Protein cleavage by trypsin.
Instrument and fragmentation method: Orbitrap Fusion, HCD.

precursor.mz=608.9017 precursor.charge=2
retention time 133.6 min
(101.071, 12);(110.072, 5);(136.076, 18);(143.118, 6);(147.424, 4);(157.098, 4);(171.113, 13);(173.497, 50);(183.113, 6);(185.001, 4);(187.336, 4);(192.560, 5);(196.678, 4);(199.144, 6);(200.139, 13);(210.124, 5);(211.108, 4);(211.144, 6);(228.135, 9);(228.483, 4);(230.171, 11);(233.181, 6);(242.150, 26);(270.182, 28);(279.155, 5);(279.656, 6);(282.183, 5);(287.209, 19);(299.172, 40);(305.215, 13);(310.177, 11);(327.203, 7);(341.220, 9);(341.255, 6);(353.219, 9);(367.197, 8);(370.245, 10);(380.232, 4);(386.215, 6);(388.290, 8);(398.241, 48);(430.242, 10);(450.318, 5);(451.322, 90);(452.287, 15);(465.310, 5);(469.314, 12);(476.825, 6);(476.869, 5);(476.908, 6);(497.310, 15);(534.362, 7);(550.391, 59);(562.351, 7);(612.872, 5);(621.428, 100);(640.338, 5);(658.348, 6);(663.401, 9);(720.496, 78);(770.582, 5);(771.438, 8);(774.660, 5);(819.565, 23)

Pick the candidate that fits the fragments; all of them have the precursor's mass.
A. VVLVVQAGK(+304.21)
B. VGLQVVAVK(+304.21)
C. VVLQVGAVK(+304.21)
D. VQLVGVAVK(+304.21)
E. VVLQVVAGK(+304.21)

Choose B, VGLQVVAVK(+304.21).

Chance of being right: 99%
Ions assigned:
y1 +K(+304.21) 451.322
y2 +V 550.391
y3 +A 621.428
y4 +V 720.496
y5 +V 819.565
b2 +VG 157.098
b3 +L 270.182
b4 +Q 398.241
b5 +V 497.310
b4-18 380.232
a4 370.245
a5 469.314
int GL-28 143.118
int GL 171.113
int VV 199.144
int QV-28 200.139
int QV 228.135
int LQ 242.150
int GLQ 299.172
int QVV 327.203
int LQV 341.220
imm Q 101.071
intact tag 305.215